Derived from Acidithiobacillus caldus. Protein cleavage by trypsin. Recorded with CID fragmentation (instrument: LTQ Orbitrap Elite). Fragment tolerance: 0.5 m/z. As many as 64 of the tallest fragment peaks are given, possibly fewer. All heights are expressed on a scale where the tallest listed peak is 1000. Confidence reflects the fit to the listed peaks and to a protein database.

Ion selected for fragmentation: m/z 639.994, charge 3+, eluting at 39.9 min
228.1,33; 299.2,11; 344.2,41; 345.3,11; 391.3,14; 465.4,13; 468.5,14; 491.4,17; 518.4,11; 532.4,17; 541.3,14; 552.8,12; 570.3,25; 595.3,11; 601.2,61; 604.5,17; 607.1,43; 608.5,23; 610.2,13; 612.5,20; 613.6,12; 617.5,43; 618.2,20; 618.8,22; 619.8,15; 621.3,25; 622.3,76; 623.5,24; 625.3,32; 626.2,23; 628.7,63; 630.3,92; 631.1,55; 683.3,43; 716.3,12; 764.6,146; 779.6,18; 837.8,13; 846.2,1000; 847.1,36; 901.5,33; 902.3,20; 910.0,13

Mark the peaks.
625.3 y11++ | 764.6 y13++ +YD | 846.2 y14++ +Y | 607.1 y15+++ +Q | 228.1 b2 +VQ | 570.3 b8++ | 618.8 b9++ +P

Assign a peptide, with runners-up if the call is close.
VQYYDWQRPAPQAAPK
Confidence: almost certain